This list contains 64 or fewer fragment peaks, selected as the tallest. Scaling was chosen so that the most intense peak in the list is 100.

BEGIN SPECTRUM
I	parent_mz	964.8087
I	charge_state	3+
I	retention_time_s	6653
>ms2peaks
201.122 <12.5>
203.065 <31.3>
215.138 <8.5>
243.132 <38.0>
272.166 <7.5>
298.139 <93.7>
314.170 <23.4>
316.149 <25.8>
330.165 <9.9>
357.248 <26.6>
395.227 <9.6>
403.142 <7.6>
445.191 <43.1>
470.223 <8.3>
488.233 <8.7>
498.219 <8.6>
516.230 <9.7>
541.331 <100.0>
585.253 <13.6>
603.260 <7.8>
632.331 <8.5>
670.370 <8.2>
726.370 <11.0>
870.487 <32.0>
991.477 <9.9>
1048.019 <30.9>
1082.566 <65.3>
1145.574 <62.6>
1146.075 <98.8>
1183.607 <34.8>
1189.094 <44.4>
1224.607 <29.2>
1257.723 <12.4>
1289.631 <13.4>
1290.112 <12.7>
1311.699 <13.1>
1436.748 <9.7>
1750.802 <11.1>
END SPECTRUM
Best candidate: DSLEASPVLEDNSSHKTPDSLEPSPLK
How sure: very likely, 90%
Lower-ranked matches: none
Molecular formula: C123H198N32O48
Theoretical neutral mass: 2891.4036 Da
Precursor mass error: +0.2 ppm
Explained intensity: 86%
Bond coverage: 12 of 26
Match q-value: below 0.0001
Fragment assignments: [(357.248, "y3"), (541.331, "y5"), (670.370, "y6"), (870.487, "y8"), (1082.566, "y10"), (1183.607, "y11"), (1311.699, "y12"), (1145.574, "y21(2+)"), (1189.094, "y22(2+)"), (1224.607, "y23(2+)"), (203.065, "b2"), (316.149, "b3"), (445.191, "b4"), (516.230, "b5"), (603.260, "b6"), (298.139, "b3-18"), (498.219, "b5-18"), (585.253, "b6-18"), (488.233, "a5"), (201.122, "int. SL"), (215.138, "int. LE-28"), (243.132, "int. LE"), (314.170, "int. LEA"), (330.165, "int. SLE"), (395.227, "int. PSPL"), (1146.075, "y21(2+) isotope")]

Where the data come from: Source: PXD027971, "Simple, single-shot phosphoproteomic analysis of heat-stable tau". The study's record names Macaca mulatta and Rattus norvegicus. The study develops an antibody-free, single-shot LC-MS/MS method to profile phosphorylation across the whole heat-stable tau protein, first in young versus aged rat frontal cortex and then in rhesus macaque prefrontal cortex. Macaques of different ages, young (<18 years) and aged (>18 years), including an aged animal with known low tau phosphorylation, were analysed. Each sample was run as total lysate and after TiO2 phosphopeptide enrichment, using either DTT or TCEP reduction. Experimental condition: material: dorsolateral prefrontal cortex; time: 19.5 years of age; age group: aged, low tau phosphorylation; extract: heat-stable fraction, total lysate (unenriched). Proteins were subjected to digestion with trypsin. For these measurements the instrument was Q Exactive.